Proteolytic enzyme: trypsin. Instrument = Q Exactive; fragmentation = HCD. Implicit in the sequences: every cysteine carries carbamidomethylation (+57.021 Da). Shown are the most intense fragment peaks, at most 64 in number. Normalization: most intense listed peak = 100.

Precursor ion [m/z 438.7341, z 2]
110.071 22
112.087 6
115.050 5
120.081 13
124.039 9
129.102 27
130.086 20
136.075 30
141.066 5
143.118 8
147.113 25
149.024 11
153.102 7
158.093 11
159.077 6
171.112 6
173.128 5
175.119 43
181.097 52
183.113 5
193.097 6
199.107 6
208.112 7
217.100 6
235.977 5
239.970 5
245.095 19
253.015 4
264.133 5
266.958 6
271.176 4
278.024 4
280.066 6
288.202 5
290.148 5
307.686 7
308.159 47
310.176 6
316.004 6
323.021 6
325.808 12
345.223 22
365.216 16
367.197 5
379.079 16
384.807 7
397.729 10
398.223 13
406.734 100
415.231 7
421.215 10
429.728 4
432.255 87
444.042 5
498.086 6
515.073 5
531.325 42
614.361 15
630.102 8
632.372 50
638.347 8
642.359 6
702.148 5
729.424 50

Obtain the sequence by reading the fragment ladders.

Precursor m/z 438.7341 at 2+ works out to 875.454 Da neutral mass.

Beginning at water plus a proton (19.018), read the y ions from the C-terminus:
y1 175.119: +156.101 = R
y2 288.202: +113.083 = L/I
y3 345.223: +57.021 = G
y4 432.255: +87.032 = S
y5 531.325: +99.070 = V
y6 632.372: +101.047 = T
y7 729.424: +97.052 = P
Gap from the last y ion to MH+: 147.04 = M(+15.99)

It matches M[Oxidation]PTVSGLR, which is 875.453 Da by calculation. Caveat: nothing in these steps tells L from I.

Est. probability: 99%
Ion assignments: imm(R-NH3) (112.087), y1-NH3 (158.093), y1 (175.119), b2-CH4SO (181.097), a2 (217.100), b2 (245.095), y2-NH3 (271.176), y2 (288.202), y6-H2O++ (307.686), y3 (345.223), y7++ (365.216), parent-CH4SO++ (406.734), y4-NH3 (415.231), parent-H2O++ (429.728), y4 (432.255), y5 (531.325), y6-H2O (614.361), y6 (632.372), b7-CH4SO (638.347), y7 (729.424)